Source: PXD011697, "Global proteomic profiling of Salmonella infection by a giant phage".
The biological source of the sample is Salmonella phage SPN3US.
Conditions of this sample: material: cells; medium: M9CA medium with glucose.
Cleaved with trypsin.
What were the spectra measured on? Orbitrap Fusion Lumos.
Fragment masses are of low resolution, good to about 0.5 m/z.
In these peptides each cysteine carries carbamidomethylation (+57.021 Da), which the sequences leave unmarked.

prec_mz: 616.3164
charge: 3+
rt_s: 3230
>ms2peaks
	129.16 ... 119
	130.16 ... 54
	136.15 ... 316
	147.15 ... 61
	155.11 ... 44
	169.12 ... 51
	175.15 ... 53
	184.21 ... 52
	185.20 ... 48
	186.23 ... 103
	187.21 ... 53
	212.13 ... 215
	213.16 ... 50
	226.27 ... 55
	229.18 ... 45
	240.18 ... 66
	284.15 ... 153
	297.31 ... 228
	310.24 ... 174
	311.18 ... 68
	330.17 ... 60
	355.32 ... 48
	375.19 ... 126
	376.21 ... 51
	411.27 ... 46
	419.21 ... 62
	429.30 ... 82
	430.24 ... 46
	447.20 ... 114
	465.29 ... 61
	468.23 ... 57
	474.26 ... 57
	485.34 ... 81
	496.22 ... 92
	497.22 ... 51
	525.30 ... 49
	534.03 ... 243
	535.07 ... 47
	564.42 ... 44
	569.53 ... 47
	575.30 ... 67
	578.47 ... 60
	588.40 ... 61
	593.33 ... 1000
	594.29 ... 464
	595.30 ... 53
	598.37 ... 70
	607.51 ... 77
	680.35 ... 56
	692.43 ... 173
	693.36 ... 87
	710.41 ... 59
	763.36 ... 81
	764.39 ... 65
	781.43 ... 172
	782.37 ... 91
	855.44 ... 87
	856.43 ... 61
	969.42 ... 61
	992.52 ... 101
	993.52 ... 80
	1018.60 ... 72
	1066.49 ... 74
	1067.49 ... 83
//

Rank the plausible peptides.
EKINPAGAPNYVPGEYK (near certain)

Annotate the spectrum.
129.16 -> y1-H2O+, 136.15 -> immonium Y, 147.15 -> y1+, 186.23 -> b3++, 240.18 -> b2-H2O+, 297.31 -> y5++, 310.24 -> y2+, 468.23 -> b4-NH3+, 485.34 -> b4+, 496.22 -> y4+, 534.03 -> y9++, 564.42 -> b5-H2O+, 575.30 -> y5-H2O+, 578.47 -> b11++, 593.33 -> y5+, 594.29 -> y5+ isotope, 692.43 -> y6+, 710.41 -> b7+, 763.36 -> b8-H2O+, 781.43 -> b8+, 782.37 -> b8+ isotope, 855.44 -> y7+, 856.43 -> y7+ isotope, 969.42 -> y8+, 992.52 -> b10+, 993.52 -> b10+ isotope, 1066.49 -> y9+

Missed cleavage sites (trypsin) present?
Missed sites: 1, after K2.

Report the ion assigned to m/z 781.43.
The m/z 781.43 peak is b8+, meaning the first 8 residues (EKINPAGA), charge 1+.

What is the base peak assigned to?
Peak m/z 593.33 -> y5+: the last 5 residues (PGEYK), charge 1+.

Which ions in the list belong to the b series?
b3, b4, b7, b8, b10 and b11.